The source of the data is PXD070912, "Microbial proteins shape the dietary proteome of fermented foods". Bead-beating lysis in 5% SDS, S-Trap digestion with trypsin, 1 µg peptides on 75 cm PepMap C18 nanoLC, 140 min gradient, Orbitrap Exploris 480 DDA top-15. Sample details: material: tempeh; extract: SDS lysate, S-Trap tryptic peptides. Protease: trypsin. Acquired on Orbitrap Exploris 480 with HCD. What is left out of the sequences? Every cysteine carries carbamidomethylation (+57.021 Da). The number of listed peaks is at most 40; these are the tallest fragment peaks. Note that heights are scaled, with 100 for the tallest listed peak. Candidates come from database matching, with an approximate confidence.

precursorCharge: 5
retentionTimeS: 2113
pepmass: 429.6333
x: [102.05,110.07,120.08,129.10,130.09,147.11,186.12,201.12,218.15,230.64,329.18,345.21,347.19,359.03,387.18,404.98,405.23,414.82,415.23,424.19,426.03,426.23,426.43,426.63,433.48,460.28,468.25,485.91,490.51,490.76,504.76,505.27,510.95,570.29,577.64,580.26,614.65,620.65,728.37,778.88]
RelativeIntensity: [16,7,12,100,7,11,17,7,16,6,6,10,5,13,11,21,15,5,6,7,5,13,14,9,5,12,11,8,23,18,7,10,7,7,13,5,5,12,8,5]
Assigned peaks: 102.05 -> immonium E, 129.10 -> y1-H2O, 130.09 -> y1-NH3, 147.11 -> y1, 186.12 -> b2, 201.12 -> y2-NH3, 218.15 -> y2, 230.64 -> y4++, 329.18 -> y3-H2O, 345.21 -> y6++, 347.19 -> y3, 426.03 -> precursor-H2O^5, 426.23 -> precursor-NH3^5, 426.43 -> precursor-NH3^5 iso1, 426.63 -> precursor-NH3^5 iso2, 460.28 -> y4, 468.25 -> y12+++, 485.91 -> b13+++, 510.95 -> y13+++, 577.64 -> y15+++, 620.65 -> y16+++, 728.37 -> b13++, 778.88 -> b14++
Plausible peptides:
  GKVEAEKARPMEETKLEAK 99%
Error: -0.3 ppm | Bond coverage: 11 of 18 | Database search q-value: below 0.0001 | Residues the ladder does not order: G1-K2, A5-E6, A8-E13